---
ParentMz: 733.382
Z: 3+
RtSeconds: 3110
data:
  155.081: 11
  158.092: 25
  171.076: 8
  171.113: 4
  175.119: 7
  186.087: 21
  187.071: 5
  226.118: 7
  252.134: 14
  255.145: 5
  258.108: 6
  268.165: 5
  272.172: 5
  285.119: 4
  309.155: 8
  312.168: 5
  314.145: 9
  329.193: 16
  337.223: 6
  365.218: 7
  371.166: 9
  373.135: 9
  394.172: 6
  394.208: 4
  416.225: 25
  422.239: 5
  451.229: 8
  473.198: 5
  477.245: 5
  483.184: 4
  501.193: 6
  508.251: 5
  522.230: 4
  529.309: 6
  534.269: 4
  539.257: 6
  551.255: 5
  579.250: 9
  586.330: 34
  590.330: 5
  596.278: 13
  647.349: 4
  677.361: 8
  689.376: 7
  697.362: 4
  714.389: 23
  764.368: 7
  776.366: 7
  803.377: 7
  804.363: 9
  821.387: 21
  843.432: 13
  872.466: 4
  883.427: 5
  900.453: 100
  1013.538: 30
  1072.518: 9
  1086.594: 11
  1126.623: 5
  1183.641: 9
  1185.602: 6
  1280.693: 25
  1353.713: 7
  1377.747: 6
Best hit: (cam)-GAQGPAGPAGPPGLIGEQGISGPR
Confidence: 70%
Fragment ions:
175.119: y1
272.172: y2
329.193: y3
416.225: y4
529.309: y5
586.330: y6
714.389: y7
843.432: y8
900.453: y9
1013.538: y10
1126.623: y11
1183.641: y12
1280.693: y13
1377.747: y14
689.376: y14++
186.087: b2
314.145: b3
371.166: b4
539.257: b6
596.278: b7
764.368: b9
821.387: b10
1072.518: b13
1185.602: b14
255.145: y2-NH3
312.168: y3-NH3
697.362: y7-NH3
883.427: y9-NH3
522.230: b6-NH3
579.250: b7-NH3
803.377: b10-H2O
804.363: b10-NH3
158.092: a2
155.081: internal GP
171.113: internal GL
187.071: internal GE
226.118: internal GPA
252.134: internal GPP
258.108: internal EQ
268.165: internal PGL
309.155: internal GPPG
365.218: internal PPGL
394.208: internal PAGPA
451.229: internal PAGPAG
477.245: internal PAGPPG

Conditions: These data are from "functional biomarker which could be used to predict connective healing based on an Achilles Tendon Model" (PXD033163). The sample was obtained from Homo sapiens. Protein digestion was performed with trypsin. Precursors were fragmented using HCD.